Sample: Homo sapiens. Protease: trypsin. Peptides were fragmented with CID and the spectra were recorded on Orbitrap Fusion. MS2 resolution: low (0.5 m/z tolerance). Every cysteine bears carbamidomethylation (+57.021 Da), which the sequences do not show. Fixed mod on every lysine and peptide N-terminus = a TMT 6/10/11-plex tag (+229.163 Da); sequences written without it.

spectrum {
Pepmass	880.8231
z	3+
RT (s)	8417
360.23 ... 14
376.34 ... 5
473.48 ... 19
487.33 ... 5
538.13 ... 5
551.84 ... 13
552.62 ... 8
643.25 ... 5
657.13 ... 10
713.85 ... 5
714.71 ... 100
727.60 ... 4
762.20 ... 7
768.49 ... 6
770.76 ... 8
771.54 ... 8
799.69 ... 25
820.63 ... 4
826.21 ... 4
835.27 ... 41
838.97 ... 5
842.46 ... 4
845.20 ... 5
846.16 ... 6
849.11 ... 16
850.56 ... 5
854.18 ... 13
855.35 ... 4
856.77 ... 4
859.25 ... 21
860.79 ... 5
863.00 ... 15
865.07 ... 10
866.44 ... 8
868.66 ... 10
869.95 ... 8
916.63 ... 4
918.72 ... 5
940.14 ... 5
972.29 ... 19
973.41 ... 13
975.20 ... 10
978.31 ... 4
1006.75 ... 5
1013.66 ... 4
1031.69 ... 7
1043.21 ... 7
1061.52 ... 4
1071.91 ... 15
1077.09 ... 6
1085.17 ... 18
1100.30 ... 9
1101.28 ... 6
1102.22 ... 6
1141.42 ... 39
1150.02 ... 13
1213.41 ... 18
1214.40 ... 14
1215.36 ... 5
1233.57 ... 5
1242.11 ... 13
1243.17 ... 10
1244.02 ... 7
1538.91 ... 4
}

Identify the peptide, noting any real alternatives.
LSGEKEPLDLGAPISSLDGQR [confident, 99%]

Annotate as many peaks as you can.
360.23 (y3) | 551.84 (b6 2+) | 657.13 (y6-H2O or b8 2+) | 714.71 (b9 2+) | 762.20 (y7) | 770.76 (b10 2+) | 799.69 (b11 2+) | 835.27 (b12 2+) | 940.14 (b14 2+) | 972.29 (y9) | 1043.21 (y10) | 1100.30 (y11) | 1101.28 (y11 13C) | 1141.42 (b18 2+) | 1150.02 (y20 2+) | 1213.41 (y12) | 1214.40 (y12 13C) | 1233.57 (b20 2+)

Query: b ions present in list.
b6, b9, b10, b11, b12, b14, b18 and b20.

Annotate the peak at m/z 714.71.
At m/z 714.71 the ion is b9 2+, which denotes the first 9 residues (LSGEKEPLD), charge 2+.

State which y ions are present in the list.
y3, y7, y9, y10, y11, y12 and y20.